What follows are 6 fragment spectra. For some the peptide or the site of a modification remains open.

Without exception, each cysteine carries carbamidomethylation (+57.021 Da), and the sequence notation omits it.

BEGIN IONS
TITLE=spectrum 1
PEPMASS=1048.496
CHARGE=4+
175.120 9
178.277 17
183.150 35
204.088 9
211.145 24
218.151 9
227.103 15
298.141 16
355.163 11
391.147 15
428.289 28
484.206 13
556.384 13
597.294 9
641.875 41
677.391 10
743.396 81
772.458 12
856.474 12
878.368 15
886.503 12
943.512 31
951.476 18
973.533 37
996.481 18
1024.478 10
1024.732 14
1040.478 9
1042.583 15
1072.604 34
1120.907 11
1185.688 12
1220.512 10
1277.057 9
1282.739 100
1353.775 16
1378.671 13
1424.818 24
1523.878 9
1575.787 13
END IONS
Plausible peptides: no peptide assigned

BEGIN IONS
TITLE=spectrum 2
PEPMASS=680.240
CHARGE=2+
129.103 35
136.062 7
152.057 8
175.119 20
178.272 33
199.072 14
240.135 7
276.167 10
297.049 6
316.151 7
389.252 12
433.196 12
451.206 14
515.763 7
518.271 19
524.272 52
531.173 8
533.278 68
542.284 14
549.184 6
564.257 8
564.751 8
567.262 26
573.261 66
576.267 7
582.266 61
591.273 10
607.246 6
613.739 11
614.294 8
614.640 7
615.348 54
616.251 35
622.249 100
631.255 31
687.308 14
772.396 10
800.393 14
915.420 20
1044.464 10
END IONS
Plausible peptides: no peptide assigned

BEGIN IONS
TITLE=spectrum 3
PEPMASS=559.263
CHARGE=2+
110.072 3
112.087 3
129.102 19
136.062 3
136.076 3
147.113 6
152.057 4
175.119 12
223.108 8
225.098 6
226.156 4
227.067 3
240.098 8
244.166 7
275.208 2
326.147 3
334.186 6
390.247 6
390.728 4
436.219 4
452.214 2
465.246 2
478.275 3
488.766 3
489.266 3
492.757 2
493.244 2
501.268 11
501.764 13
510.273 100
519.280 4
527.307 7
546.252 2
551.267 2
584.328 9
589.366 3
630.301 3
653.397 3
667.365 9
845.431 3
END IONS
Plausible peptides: no confident match

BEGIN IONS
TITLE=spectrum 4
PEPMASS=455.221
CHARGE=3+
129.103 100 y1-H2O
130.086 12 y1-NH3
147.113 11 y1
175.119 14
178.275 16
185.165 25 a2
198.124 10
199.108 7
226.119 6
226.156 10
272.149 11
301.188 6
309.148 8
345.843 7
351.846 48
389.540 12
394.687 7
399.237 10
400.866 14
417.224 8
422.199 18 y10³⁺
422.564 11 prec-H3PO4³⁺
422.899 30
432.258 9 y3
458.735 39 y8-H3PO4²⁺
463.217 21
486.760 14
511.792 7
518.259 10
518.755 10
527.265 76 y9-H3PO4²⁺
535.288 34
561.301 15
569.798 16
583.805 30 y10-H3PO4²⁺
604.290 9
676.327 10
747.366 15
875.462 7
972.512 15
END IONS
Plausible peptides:
1. VLHS[Phospho]GSRDREK (prob. 80%)
2. VLHSGS[Phospho]RDREK (prob. 20%)

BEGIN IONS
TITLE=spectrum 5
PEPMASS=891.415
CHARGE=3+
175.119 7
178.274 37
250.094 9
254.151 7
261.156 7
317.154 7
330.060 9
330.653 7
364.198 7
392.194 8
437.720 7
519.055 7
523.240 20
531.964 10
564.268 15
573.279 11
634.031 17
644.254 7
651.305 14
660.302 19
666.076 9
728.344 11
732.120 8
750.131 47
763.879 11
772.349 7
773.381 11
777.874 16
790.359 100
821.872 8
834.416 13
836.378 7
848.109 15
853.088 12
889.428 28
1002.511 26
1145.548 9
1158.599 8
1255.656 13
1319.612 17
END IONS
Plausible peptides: no reliable match

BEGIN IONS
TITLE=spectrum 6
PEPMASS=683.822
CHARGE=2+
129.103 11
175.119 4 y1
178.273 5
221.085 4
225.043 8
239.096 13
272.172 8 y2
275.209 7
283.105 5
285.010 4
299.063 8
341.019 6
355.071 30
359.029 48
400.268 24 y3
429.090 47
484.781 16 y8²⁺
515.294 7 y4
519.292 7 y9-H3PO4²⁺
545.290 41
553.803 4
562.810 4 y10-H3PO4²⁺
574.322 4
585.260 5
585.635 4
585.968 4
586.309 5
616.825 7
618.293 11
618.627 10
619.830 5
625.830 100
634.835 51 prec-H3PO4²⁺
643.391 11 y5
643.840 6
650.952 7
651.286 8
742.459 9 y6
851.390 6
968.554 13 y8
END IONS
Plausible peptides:
1. SGSS[Phospho]PEVKDKPR (prob. 90%)
Elemental formula: C53H92N17O23P

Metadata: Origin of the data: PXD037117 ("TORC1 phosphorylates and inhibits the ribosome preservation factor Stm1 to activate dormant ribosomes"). The study covers Saccharomyces cerevisiae and Homo sapiens. Tandem mass spectra were obtained on Orbitrap Fusion Lumos.